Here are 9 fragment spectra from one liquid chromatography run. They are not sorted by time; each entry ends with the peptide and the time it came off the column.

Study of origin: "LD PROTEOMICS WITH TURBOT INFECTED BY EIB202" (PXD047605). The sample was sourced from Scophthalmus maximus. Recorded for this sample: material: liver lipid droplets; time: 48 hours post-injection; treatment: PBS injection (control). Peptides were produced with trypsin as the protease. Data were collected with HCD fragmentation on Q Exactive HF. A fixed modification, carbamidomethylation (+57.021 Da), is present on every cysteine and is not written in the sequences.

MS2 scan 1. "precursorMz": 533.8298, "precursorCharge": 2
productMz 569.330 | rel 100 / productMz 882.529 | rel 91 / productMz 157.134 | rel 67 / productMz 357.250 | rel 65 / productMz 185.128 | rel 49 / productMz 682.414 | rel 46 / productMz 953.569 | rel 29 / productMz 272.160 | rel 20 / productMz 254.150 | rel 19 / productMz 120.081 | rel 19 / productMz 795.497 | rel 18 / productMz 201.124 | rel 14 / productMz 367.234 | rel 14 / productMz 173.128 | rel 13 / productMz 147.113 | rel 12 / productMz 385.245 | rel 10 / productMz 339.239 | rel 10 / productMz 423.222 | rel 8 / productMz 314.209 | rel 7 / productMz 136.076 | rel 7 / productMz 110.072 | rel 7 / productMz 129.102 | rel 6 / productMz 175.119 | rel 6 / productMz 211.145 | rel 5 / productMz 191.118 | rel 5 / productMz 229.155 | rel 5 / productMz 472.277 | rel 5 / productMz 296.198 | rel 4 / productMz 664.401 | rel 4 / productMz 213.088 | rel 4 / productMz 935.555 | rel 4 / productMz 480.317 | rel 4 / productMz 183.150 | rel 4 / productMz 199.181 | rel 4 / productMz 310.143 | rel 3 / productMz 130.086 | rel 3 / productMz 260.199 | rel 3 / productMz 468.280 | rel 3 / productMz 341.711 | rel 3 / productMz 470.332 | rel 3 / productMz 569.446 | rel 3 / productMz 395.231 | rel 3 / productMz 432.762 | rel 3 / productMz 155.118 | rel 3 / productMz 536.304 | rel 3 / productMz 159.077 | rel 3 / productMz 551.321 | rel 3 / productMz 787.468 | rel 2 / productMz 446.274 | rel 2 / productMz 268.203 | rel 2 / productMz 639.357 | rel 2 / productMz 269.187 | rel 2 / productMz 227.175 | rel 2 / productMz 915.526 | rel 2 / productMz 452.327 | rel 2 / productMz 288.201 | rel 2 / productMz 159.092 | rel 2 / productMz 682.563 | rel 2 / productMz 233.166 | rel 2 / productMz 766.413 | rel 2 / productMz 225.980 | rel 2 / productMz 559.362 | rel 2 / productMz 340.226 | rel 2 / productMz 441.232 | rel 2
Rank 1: LASLLPDPLK
P(correct): 0.99
What each peak is:
147.113 y1
260.199 y2
357.250 y3
472.277 y4
569.330 y5
682.414 y6
341.711 y6++
795.497 y7
882.529 y8
953.569 y9
185.128 b2
272.160 b3
385.245 b4
129.102 y1-H2O
130.086 y1-NH3
339.239 y3-H2O
340.226 y3-NH3
551.321 y5-H2O
664.401 y6-H2O
432.762 y8-H2O++
935.555 y9-H2O
468.280 y9-H2O++
254.150 b3-H2O
367.234 b4-H2O
480.317 b5-H2O
157.134 a2
159.077 internal AS
173.128 internal SL-CO
183.150 internal LP-CO
199.181 internal LL-CO
201.124 internal SL
211.145 internal LP
213.088 internal PD
227.175 internal LL
296.198 internal SLL-H2O
314.209 internal SLL
423.222 internal LPDP
RT (min): 56.2

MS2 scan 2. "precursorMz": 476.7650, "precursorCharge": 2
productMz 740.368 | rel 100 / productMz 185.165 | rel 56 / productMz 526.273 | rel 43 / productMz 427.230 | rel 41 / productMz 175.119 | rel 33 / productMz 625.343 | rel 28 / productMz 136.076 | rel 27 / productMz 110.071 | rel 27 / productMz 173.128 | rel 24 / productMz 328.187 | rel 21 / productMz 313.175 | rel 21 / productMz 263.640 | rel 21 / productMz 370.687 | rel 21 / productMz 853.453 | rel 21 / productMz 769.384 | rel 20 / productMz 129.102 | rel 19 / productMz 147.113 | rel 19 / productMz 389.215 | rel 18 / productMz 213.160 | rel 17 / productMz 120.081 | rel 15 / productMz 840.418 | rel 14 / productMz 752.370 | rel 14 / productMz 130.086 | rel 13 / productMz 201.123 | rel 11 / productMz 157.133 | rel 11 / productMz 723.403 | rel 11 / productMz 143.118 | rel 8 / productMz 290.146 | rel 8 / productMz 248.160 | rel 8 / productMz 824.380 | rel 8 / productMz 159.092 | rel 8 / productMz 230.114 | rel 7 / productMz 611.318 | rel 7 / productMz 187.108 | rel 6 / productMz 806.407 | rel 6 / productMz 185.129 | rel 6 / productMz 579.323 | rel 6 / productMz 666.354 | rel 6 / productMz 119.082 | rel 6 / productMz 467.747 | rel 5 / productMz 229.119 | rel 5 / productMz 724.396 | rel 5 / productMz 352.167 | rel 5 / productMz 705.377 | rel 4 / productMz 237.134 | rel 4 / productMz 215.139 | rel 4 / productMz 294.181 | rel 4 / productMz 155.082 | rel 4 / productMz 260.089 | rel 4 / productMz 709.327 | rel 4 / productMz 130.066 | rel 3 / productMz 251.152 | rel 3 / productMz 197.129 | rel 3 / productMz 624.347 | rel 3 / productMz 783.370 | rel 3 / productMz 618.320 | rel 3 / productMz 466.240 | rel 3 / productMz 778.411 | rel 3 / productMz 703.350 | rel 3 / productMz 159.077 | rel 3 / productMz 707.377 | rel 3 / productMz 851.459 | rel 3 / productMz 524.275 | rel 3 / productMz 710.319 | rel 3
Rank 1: VLDVHVDR
P(correct): 0.99
What each peak is:
175.119 y1
290.146 y2
389.215 y3
526.273 y4
263.640 y4++
625.343 y5
313.175 y5++
740.368 y6
370.687 y6++
853.453 y7
427.230 y7++
213.160 b2
328.187 b3
778.411 b7
185.165 a2
201.123 internal LD-CO
229.119 internal LD
237.134 internal VH
110.071 imm. H
RT (min): 12.6

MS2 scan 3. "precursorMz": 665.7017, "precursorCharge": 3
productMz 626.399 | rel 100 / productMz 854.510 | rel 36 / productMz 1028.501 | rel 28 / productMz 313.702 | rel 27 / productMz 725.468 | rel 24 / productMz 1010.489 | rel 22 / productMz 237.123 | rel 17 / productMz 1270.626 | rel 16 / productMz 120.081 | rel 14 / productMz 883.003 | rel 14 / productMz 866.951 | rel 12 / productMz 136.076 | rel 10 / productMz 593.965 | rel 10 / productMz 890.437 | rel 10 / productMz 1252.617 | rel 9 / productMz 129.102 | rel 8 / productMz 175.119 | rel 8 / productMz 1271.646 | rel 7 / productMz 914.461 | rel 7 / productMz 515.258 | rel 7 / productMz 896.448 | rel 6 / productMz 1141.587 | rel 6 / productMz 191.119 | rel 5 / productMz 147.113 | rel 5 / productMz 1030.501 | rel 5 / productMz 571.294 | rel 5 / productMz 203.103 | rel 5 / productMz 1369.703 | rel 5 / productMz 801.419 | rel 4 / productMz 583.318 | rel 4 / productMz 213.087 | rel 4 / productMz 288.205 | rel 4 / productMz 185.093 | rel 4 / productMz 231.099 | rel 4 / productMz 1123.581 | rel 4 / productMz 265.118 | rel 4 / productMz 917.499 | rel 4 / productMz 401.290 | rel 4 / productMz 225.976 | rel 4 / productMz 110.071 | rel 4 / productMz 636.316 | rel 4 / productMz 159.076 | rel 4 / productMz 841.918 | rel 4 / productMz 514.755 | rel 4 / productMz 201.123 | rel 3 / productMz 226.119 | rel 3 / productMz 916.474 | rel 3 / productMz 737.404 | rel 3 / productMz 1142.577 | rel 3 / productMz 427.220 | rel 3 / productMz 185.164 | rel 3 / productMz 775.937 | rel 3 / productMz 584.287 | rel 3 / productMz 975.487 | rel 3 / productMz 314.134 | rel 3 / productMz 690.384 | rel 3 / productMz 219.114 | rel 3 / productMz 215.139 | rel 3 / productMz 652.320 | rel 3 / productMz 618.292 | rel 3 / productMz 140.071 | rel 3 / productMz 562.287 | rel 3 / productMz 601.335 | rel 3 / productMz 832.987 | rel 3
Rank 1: ETTIRPTDNIEVPQLIR
P(correct): 0.99
What each peak is:
175.119 y1
288.205 y2
401.290 y3
626.399 y5
313.702 y5++
725.468 y6
854.510 y7
775.937 y13++
883.003 y15++
231.099 b2
601.335 b5
914.461 b8
1028.501 b9
514.755 b9++
1141.587 b10
571.294 b10++
1270.626 b11
1369.703 b12
213.087 b2-H2O
314.134 b3-H2O
427.220 b4-H2O
583.318 b5-H2O
896.448 b8-H2O
1010.489 b9-H2O
1123.581 b10-H2O
562.287 b10-H2O++
1252.617 b11-H2O
203.103 a2
215.139 internal TI
226.119 internal PQ
RT (min): 48.9

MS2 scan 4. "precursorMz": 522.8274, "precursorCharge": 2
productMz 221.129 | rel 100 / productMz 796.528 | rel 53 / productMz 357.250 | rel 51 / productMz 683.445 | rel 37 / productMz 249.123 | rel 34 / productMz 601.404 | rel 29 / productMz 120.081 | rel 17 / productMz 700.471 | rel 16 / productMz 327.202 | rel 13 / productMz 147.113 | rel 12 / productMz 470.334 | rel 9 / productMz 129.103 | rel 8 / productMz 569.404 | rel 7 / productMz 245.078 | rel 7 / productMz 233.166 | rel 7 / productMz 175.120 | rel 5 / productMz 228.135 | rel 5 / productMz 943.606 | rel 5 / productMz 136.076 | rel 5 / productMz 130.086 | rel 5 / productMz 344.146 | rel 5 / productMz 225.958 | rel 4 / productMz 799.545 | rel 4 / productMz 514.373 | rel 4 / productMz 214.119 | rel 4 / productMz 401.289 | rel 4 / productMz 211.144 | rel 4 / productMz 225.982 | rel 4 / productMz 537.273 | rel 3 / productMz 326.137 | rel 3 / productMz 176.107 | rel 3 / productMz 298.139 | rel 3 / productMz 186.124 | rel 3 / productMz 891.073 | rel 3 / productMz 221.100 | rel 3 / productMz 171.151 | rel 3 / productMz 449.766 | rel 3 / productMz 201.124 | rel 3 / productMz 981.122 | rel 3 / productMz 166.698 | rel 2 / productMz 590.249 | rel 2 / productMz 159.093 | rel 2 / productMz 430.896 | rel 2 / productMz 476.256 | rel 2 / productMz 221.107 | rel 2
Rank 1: TFINVLPLK
P(correct): 0.99
What each peak is:
147.113 y1
357.250 y3
470.334 y4
569.404 y5
683.445 y6
796.528 y7
943.606 y8
249.123 b2
129.103 y1-H2O
130.086 y1-NH3
221.129 a2
186.124 internal NV-CO
211.144 internal LP
214.119 internal NV
228.135 internal IN
327.202 internal INV
120.081 imm. F
RT (min): 59.9

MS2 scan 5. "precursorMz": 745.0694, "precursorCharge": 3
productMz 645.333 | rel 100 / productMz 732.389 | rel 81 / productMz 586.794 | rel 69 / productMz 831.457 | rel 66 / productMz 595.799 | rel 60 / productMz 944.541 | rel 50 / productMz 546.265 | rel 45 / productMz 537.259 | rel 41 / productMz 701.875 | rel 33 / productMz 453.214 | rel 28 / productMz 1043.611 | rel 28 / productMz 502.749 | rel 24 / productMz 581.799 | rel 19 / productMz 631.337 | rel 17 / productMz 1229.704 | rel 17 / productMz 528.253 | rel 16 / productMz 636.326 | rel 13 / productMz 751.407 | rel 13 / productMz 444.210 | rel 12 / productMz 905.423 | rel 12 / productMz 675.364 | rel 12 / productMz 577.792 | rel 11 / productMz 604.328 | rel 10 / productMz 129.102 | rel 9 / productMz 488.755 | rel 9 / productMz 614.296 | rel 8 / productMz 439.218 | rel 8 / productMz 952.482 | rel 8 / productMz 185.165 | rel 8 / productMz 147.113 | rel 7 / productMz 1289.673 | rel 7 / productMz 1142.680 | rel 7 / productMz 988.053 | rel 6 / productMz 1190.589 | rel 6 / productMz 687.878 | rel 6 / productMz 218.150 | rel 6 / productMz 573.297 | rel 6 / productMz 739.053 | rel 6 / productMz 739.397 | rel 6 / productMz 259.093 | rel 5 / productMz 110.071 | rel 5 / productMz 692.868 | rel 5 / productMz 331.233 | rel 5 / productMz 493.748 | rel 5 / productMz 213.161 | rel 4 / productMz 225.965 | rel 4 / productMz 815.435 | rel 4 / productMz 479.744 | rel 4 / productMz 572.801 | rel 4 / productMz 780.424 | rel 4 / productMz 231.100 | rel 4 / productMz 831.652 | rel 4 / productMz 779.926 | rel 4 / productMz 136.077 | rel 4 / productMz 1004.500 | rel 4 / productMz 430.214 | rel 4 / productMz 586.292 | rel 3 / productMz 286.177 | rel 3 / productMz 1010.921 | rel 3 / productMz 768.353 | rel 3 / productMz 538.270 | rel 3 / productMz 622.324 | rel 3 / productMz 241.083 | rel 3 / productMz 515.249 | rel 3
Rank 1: EEAQRPGHVSVVIVGATGDLAK
P(correct): 0.99
What each peak is:
147.113 y1
218.150 y2
331.233 y3
604.328 y6
675.364 y7
732.389 y8
831.457 y9
944.541 y10
1043.611 y11
1142.680 y12
1229.704 y13
988.053 y20++
259.093 b2
614.296 b5
768.353 b7
905.423 b8
453.214 b8++
1004.500 b9
502.749 b9++
546.265 b10++
1190.589 b11
595.799 b11++
1289.673 b12
645.333 b12++
701.875 b13++
751.407 b14++
779.926 b15++
815.435 b16++
129.102 y1-H2O
241.083 b2-H2O
444.210 b8-H2O++
493.748 b9-H2O++
537.259 b10-H2O++
586.794 b11-H2O++
636.326 b12-H2O++
692.868 b13-H2O++
231.100 a2
586.292 a5
739.397 prec-NH3+++
185.165 internal VI-CO
213.161 internal VI
286.177 internal VSV
110.071 imm. H
780.424 b15++ iso1
RT (min): 31.3

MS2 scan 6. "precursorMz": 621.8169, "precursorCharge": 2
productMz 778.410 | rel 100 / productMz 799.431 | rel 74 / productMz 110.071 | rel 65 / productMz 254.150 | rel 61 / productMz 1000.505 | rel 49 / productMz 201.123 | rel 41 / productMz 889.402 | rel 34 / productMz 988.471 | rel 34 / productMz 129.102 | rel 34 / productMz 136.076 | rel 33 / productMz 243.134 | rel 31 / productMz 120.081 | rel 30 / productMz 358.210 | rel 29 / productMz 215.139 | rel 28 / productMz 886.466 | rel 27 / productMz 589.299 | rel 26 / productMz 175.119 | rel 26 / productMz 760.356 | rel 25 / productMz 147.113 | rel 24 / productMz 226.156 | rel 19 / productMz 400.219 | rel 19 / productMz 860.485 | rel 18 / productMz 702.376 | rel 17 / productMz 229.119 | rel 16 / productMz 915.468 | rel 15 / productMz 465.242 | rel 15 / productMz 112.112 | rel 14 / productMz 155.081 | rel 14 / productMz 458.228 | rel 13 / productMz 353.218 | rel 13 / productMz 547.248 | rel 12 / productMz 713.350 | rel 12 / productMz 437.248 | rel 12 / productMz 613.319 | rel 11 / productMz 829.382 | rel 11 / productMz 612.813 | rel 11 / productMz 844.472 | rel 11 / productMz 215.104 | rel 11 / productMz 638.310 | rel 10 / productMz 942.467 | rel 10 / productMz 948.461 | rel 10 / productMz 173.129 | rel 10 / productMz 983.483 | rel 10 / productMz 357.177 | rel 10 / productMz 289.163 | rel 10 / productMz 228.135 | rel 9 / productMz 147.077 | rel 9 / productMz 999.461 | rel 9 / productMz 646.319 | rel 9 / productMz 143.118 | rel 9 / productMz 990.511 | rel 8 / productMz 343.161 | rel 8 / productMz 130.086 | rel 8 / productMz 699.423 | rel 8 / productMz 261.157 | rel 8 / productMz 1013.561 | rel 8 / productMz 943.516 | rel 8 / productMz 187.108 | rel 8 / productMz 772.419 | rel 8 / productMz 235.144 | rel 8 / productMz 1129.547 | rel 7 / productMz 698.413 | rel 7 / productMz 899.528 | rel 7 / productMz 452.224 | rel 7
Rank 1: LENSPLGDEIR
P(correct): 0.90
What each peak is:
175.119 y1
589.299 y5
702.376 y6
799.431 y7
400.219 y7++
886.466 y8
1000.505 y9
1129.547 y10
243.134 b2
357.177 b3
983.483 y9-NH3
215.139 a2
612.813 prec-H2O++
613.319 prec-H2O++ iso1
RT (min): 26.2

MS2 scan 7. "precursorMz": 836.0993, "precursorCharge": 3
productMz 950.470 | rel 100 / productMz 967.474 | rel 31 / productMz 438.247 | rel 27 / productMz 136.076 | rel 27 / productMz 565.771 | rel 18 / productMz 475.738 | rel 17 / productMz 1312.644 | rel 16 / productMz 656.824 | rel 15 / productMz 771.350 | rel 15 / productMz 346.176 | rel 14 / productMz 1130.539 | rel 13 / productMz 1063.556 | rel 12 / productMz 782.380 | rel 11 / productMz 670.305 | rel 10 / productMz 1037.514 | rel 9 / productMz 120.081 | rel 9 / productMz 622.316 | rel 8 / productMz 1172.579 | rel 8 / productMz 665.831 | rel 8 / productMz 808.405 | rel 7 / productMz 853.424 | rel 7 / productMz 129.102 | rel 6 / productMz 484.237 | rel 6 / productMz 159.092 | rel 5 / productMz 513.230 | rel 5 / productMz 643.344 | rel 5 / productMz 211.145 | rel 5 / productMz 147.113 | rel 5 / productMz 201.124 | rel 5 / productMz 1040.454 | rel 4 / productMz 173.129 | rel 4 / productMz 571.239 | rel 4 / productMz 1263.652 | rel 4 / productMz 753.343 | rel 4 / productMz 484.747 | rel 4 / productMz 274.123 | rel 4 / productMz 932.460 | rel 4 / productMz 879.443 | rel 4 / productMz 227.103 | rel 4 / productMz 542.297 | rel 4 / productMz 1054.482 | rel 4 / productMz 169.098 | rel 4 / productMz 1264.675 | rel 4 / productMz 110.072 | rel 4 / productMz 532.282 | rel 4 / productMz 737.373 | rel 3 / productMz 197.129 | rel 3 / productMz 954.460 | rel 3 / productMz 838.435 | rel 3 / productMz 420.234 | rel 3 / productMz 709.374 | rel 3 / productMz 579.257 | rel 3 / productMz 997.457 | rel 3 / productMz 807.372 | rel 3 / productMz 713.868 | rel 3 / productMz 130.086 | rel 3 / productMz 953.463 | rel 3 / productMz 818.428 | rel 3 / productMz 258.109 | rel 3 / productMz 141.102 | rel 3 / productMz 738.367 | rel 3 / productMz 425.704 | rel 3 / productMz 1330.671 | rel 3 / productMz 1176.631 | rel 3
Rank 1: SPEEGAVTPVYLSLLPAGATDPHGK
P(correct): 0.90
Not ruled out: PSEEGAVTPVYLSLLPAGATDPHGK [0.10]
The order of two neighbouring residues is in doubt.
What each peak is, assuming the first:
147.113 y1
438.247 y4
782.380 y8
853.424 y9
950.470 y10
475.738 y10++
1063.556 y11
532.282 y11++
1176.631 y12
571.239 b6
670.305 b7
771.350 b8
967.474 b10
1130.539 b11
129.102 y1-H2O
130.086 y1-NH3
420.234 y4-H2O
932.460 y10-H2O
753.343 b8-H2O
1312.644 b13-H2O
141.102 internal PA-CO
169.098 internal PA
173.129 internal VT-CO
197.129 internal PV
201.124 internal VT
211.145 internal LP
227.103 internal PE
258.109 internal EGA
513.230 internal PAGATD
110.072 imm. H
136.076 imm. Y
RT (min): 62.4

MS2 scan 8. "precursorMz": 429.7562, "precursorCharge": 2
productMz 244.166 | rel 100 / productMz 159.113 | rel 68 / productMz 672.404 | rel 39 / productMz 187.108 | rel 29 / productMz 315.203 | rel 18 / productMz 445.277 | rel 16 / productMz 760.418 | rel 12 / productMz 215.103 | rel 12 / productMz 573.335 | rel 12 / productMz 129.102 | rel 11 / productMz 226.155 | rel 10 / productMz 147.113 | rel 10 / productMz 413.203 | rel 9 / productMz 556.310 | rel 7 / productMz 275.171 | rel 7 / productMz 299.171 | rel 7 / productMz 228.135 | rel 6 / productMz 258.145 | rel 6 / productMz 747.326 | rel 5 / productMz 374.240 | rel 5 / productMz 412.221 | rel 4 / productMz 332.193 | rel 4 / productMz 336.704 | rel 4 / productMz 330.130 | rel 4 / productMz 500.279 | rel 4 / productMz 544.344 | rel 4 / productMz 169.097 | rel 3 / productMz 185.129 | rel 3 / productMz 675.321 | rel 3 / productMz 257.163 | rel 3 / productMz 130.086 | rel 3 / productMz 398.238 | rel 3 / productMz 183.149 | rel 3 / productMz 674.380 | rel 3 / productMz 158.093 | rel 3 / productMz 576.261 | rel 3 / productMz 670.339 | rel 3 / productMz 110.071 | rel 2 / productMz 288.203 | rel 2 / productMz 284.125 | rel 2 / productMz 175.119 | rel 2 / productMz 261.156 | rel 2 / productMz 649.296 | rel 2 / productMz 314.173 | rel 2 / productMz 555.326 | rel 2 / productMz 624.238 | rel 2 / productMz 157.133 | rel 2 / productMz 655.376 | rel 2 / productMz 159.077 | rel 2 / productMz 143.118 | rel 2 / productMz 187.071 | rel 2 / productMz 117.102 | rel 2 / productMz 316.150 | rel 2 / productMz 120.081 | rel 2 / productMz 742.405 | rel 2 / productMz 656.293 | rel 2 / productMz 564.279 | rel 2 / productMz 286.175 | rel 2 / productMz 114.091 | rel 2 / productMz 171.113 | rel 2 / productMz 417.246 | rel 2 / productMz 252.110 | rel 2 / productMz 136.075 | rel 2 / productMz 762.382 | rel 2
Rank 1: SVVQAVQK
P(correct): 0.99
What each peak is:
147.113 y1
275.171 y2
374.240 y3
445.277 y4
573.335 y5
672.404 y6
336.704 y6++
187.108 b2
286.175 b3
129.102 y1-H2O
130.086 y1-NH3
257.163 y2-H2O
258.145 y2-NH3
556.310 y5-NH3
655.376 y6-NH3
169.097 b2-H2O
159.113 a2
143.118 internal AV-CO
171.113 internal AV
228.135 internal VQ
299.171 internal VQA
398.238 internal VVQA
RT (min): 7.3

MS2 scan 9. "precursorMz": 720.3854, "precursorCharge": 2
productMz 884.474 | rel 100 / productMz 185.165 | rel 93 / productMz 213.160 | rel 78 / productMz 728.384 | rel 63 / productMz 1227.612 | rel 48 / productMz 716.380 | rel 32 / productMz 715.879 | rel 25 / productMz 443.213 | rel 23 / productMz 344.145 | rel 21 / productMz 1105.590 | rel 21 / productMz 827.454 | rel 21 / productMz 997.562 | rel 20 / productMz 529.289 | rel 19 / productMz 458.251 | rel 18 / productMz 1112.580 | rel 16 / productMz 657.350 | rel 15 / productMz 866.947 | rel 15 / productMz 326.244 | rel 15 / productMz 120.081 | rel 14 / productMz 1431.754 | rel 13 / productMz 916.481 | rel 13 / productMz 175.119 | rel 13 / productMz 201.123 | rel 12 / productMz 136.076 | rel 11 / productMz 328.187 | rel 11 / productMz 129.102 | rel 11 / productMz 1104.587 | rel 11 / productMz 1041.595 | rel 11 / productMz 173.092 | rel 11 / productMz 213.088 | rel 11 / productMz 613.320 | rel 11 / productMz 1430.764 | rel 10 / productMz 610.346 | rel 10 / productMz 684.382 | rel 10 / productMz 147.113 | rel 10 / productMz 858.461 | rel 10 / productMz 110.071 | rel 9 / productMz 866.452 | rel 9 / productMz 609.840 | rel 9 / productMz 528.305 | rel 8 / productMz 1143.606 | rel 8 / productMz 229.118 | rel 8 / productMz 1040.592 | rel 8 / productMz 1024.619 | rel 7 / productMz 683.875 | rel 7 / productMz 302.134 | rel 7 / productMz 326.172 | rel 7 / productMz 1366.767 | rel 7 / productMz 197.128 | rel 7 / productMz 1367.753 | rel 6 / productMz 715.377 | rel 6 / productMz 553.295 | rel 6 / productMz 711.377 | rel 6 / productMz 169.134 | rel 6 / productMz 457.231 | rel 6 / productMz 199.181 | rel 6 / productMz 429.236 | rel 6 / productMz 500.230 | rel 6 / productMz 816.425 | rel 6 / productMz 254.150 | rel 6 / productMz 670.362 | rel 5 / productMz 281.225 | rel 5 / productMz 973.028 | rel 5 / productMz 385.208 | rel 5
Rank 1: VLDDLGVAQAPWR
P(correct): 0.99
What each peak is:
175.119 y1
458.251 y3
529.289 y4
657.350 y5
728.384 y6
827.454 y7
884.474 y8
997.562 y9
1112.580 y10
1227.612 y11
213.160 b2
328.187 b3
443.213 b4
613.320 b6
185.165 a2
711.377 prec-H2O++
201.123 internal LD-CO
229.118 internal LD
344.145 internal LDD
385.208 internal DLGV
457.231 internal LDDL
RT (min): 51.9